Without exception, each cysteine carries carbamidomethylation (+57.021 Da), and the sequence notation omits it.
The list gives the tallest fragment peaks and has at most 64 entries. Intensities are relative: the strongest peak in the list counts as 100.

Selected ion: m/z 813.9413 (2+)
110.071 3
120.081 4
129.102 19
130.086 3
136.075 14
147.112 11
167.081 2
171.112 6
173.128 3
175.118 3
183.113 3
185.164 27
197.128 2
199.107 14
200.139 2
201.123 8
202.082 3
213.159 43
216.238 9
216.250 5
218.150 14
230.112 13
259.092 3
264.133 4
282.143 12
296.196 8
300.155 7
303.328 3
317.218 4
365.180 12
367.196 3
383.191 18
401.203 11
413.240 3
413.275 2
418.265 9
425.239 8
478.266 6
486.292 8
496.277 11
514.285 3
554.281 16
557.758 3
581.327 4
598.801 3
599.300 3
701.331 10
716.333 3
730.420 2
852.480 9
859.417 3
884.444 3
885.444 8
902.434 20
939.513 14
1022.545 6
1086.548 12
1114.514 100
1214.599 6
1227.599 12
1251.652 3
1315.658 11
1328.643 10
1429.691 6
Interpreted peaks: 147.112 y1 +K; 218.150 y2 +A; 317.218 y3 +V; 418.265 y4 +T; 581.327 y5 +Y; 852.480 y8 +GTL; 939.513 y9 +S; 1086.548 y10 +M[+15.9949]; 1214.599 y11 +Q; 1315.658 y12 +T; 213.159 b2 +VL; 413.275 b4 +VT; 129.102 y1-H2O; 130.086 y1-NH3; 200.139 y2-H2O; 201.123 y2-NH3; 1022.545 y10-CH4SO; 598.801 y11-H2O 2+; 1251.652 y12-CH4SO; 185.164 a2; 136.075 Y immonium; 599.300 y11-H2O 2+ isotope
Suggested sequence: VLVTQM[+15.9949]SGTLYTVAK
Match probability: 0.99
Mods: oxidation on M6
Chemical formula: C72H123N17O23S
Calculated mass: 1625.8698 Da
Error: -1.1 ppm
Intensity explained: 37%
Bond coverage: 11 of 14
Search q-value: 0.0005

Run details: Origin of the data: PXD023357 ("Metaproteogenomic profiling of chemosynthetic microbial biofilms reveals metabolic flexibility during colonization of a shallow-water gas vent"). Experimental condition: organism: microbial mat metagenome (Epsilon- and Gammaproteobacteria); material: filamentous microbial biofilm; setting: shallow-water marine gas vent, about 3 m depth; extract: total protein, Laemmli buffer and urea, in-gel trypsin digest; method: label-free nanoLC-MS/MS, C18, Q Exactive HF, data-dependent acquisition. Proteins were digested with trypsin.